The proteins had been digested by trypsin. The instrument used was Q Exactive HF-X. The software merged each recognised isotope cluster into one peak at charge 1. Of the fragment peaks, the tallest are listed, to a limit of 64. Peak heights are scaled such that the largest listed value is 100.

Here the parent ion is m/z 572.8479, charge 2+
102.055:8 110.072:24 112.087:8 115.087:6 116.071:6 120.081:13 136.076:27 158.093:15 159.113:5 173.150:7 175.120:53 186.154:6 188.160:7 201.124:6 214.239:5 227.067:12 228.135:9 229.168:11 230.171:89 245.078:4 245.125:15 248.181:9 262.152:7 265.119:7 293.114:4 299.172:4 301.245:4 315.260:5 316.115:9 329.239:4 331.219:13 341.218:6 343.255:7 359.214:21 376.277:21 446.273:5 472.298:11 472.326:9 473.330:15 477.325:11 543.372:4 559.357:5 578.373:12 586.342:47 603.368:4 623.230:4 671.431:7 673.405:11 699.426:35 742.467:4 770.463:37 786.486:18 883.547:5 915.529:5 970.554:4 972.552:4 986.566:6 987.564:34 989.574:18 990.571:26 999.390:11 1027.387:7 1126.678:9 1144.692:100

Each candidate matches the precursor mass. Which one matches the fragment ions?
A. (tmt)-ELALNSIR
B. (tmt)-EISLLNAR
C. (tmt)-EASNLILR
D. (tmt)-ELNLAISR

The answer is D.

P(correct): 99%
Peak labels: 102.06 immonium E | 112.09 immonium R-NH3 | 158.09 y1-NH3+ | 175.12 y1+ | 230.17 cleaved tag | 245.13 y2-NH3+ | 262.15 y2+ | 299.17 int. NLA | 331.22 a1+ | 341.22 int. LNL | 359.21 b1+ | 446.27 y4+ | 472.30 b2+ | 559.36 y5+ | 586.34 b3+ | 671.43 a4+ | 673.41 y6+ | 699.43 b4+ | 742.47 a5+ | 770.46 b5+ | 786.49 y7+ | 883.55 b6+ | 1144.69 precursor+